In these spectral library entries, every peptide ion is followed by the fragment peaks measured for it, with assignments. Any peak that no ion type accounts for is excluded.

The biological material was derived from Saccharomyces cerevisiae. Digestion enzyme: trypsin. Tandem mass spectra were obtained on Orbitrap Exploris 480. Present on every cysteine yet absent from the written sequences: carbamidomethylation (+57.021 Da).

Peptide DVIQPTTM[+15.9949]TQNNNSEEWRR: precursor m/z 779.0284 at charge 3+
101.071   6 (Imm-Q)
175.120   4 (y1)
187.107   23 (a2)
214.155   1 (int. IQ-CO)
215.102   30 (b2)
242.150   16 (int. IQ)
328.186   12 (b3)
517.300   2 (y3)
646.337   2 (y4)
658.297   2 (y10-NH3++)
666.796   3 (y10++)
708.320   2 (y11-H2O++)
717.336   6 (y11++)
758.844   3 (y12-CH4SO++)
790.848   7 (y12++)
809.371   6 (y13-CH4SO++)
841.373   3 (y13++)
859.897   5 (y14-CH4SO++)
891.891   9 (y14++)
908.422   100 (y15-CH4SO++)
931.419   9 (y15-H2O++)
931.907   8 (y15-NH3++)
940.420   97 (y15++)
972.444   12 (y16-CH4SO++)
995.447   3 (y16-H2O++)
995.937   12 (y16-NH3++)
1004.448   13 (y16++)
1061.001   7 (y17++)
1187.498   2 (y9-NH3)
Assignment confidence: very high, 99%